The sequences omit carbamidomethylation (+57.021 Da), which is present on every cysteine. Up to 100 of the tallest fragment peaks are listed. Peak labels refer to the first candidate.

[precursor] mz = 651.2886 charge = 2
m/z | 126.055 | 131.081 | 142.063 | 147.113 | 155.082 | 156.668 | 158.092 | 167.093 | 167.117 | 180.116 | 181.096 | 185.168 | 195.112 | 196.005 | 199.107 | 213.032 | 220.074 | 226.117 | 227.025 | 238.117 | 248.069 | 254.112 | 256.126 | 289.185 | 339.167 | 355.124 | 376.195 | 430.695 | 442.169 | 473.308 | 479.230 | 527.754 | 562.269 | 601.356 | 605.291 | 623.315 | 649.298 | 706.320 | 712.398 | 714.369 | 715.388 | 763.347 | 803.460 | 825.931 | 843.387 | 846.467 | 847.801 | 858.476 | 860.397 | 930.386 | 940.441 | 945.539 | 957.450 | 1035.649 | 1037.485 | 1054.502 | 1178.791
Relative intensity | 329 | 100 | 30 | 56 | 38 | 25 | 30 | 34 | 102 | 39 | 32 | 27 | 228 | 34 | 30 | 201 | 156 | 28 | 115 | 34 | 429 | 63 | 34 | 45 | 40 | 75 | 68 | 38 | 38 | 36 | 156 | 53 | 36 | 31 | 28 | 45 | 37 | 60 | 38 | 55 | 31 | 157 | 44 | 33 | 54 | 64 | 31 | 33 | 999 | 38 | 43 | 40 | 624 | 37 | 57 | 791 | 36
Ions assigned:
ion	m/z
y4	376.20
y5	562.27
y6	649.30
y7	706.32
y8	763.35
y9	860.40
y10	957.45
y10^2+	479.23
y11	1054.50
y11^2+	527.75
b2	248.07
b4	442.17
y1-17	158.09
y11-17	1037.49
a2	220.07
internal PG	155.08
internal PP-28	167.12
internal PP	195.11
Top candidate: SCPPPGGSWGSGR
Match confidence: 99%
Modified residues: only the fixed ones
Calculated monoisotopic mass: 1300.5619 Da
Intensity explained: 66%
Bonds covered: 8 of 12
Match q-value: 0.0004
Observed mass: 1300.563 Da

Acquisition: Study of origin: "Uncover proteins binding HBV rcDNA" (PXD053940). In terms of species, the sample is from Homo sapiens. Peptides were produced with trypsin as the protease. Recorded with HCD fragmentation (instrument: Orbitrap Exploris 480).